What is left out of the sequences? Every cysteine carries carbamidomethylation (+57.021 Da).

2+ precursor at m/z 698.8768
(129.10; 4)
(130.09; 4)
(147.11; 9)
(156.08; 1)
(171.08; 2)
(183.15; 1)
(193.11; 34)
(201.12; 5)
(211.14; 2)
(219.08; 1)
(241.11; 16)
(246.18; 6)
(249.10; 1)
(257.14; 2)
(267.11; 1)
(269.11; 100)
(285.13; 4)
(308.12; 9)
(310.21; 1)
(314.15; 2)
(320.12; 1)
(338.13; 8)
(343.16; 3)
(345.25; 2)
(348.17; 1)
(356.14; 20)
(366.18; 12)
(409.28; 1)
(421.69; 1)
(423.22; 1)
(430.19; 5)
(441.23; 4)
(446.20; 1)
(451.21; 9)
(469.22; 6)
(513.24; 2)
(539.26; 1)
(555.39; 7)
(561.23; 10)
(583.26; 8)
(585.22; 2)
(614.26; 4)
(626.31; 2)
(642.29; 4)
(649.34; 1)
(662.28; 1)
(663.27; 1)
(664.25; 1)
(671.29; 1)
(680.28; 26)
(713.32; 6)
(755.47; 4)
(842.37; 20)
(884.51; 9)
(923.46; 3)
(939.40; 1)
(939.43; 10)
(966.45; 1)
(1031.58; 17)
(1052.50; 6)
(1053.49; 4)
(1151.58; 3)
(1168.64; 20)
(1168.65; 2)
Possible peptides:
1) VEHFEAEPIVVK (0.99)
Modifications: none | Molecular formula: C65H101N15O19 | Precursor error: -0.6 ppm | Share of listed intensity explained: 34% | Cleavages seen: 11 of 11 | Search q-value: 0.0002 | Protein's organism: Trichoplusia ni
Peak annotations: {"y10": 1168.64, "b7": 842.37, "y9": 1031.58, "b3": 366.18, "b8": 939.43, "y8": 884.51, "y1": 147.11, "y5": 555.39, "y2": 246.18, "b9": 1052.50, "b6": 713.32, "a2": 201.12, "y7": 755.47, "y1-NH3": 130.09, "b5": 642.29, "y1-H2O": 129.10, "b10": 1151.58, "y3": 345.25, "b4": 513.24, "int PIV": 310.21, "y11++": 649.34, "int PIVV": 409.28, "b3-H2O": 348.17, "b7++": 421.69}

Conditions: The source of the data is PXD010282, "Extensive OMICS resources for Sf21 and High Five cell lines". The study's record names Spodoptera frugiperda and Trichoplusia ni. Cleaved with trypsin. Charge deconvolution was applied to those fragments whose charge was readable.